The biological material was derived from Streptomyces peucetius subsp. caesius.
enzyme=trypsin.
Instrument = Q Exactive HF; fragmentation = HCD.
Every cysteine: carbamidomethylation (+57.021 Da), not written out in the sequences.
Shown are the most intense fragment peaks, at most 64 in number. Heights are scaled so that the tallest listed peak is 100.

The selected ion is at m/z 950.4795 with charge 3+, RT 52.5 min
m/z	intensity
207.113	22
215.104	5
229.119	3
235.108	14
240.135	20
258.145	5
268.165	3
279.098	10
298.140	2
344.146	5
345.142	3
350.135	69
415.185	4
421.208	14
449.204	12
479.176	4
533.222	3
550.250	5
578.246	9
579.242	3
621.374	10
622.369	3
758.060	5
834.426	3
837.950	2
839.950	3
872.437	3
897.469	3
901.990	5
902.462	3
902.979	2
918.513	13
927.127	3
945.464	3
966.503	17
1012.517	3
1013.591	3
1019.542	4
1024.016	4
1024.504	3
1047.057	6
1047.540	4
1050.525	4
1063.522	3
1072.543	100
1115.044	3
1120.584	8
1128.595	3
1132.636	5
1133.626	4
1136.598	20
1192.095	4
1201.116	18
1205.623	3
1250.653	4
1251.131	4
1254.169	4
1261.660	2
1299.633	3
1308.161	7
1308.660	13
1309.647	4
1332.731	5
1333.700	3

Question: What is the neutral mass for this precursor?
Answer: First m/z − 1.00728, then × 3: 2848.417 Da.

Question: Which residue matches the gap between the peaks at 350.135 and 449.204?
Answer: The residue matching the gap of 99.069 is valine (V), residue mass 99.068.

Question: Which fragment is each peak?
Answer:
621.374 y5
918.513 y8 +PAE
1019.542 y9 +T
1132.636 y10 +L
1261.660 y11 +E
1332.731 y12 +A
837.950 y14(2+) +WR
901.990 y15(2+) +Q
966.503 y16(2+) +E
1024.016 y17(2+) +D
1072.543 y18(2+) +P
1136.598 y19(2+) +K
1201.116 y20(2+) +E
1250.653 y21(2+) +V
1308.161 y22(2+) +D
872.437 y22(3+)
235.108 b2 +AY
350.135 b3 +D
449.204 b4 +V
578.246 b5 +E
1050.525 b18(2+)
1115.044 b19(2+) +E
1063.522 y18-H2O(2+)
1192.095 y20-H2O(2+)
1299.633 y22-NH3(2+)
207.113 a2
421.208 a4
550.250 a5
215.104 DV internal
229.119 VE internal
240.135 EK-H2O internal
258.145 EK internal
279.098 YD internal
298.140 PAE internal
344.146 DVE internal
1308.660 y22(2+)+i

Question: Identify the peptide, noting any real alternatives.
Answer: AYDVEKPDEQWRAELTPAEYAVLR (confidence 0.99)